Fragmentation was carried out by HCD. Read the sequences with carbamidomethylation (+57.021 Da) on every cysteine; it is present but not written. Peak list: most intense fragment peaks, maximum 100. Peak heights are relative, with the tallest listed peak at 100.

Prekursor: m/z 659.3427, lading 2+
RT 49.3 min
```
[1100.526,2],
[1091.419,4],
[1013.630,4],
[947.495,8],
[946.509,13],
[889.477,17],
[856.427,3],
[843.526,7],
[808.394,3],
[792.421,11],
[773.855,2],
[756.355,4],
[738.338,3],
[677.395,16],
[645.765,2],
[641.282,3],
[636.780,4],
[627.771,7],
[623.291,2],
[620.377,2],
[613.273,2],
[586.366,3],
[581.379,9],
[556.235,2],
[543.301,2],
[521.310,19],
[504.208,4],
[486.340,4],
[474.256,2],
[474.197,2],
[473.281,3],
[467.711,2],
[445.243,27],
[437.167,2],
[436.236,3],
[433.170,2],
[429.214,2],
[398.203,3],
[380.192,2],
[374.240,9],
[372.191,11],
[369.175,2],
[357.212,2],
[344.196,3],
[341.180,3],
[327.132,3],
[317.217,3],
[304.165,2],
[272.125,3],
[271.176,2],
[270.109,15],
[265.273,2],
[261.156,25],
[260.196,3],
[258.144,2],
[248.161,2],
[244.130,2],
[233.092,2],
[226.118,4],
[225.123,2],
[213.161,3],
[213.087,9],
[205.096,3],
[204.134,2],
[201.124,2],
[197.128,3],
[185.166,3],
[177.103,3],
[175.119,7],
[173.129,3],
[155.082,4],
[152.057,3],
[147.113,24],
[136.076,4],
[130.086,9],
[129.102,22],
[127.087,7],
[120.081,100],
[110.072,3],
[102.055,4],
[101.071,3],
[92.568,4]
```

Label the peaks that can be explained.
Q immonium at 101.071, F immonium at 120.081, int(GP-CO) at 127.087, y1-H2O at 129.102, y1-NH3 at 130.086, y1 at 147.113, int(GP) at 155.082, int(FG-CO) at 177.103, a2 at 197.128, int(FG) at 205.096, int(PD) at 213.087, b2 at 225.123, y2-NH3 at 244.130, y2 at 261.156, int(GPD) at 270.109, int(DGV) at 272.125, int(GVF) at 304.165, int(GPDG) at 327.132, a3 at 344.196, y3-NH3 at 357.212, int(PDGV) at 369.175, b3 at 372.191, y3 at 374.240, b4 at 429.214, y8-H2O++ at 436.236, y8++ at 445.243, y4 at 521.310, y5 at 620.377, y6 at 677.395, y7 at 792.421, y8 at 889.477, y9 at 946.509

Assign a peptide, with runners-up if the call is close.
- [Gln->pyro-Glu]-QLFGPDGVFLNK (0.99)

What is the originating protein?
E3 ubiquitin-protein ligase TRIM71 (TRIM71, Q2Q1W2), residues 725 to 736.